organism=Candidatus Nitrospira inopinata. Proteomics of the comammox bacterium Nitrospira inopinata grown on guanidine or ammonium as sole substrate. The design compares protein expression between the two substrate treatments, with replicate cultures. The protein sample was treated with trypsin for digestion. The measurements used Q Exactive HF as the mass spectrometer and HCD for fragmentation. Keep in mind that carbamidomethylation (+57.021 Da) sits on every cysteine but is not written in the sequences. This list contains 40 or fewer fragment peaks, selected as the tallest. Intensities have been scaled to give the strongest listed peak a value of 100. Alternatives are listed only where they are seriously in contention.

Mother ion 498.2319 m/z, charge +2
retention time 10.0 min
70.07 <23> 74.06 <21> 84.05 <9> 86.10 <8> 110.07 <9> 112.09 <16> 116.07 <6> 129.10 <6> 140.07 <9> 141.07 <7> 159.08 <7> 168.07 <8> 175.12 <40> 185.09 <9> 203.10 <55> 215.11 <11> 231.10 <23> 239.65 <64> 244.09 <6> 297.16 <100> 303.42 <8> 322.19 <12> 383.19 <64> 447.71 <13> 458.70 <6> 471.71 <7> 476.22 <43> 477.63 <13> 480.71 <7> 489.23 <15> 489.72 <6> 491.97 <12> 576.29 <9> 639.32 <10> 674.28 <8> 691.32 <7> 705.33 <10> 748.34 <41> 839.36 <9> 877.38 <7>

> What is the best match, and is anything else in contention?
TEGDDRFR, probability 99%

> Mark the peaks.
175.12 -> y(1); 322.19 -> y(2); 297.16 -> y(4)^2+; 383.19 -> y(6)^2+; 447.71 -> y(7)^2+; 231.10 -> b(2); 674.28 -> b(6); 576.29 -> y(4)-NH3; 691.32 -> y(5)-NH3; 748.34 -> y(6)-NH3; 877.38 -> y(7)-NH3; 74.06 -> a(1); 203.10 -> a(2); 489.23 -> precursor-H2O^2+; 489.72 -> precursor-NH3^2+; 84.05 -> Imm-E-H2O; 112.09 -> Imm-R-NH3

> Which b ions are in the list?
b2 and b6.

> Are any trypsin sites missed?
missed=1; after R6.

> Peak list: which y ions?
y1, y2, y4, y6 and y7.

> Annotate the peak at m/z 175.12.
The ion observed at m/z 175.12 is y(1). It represents the last residue (R), charge 1+.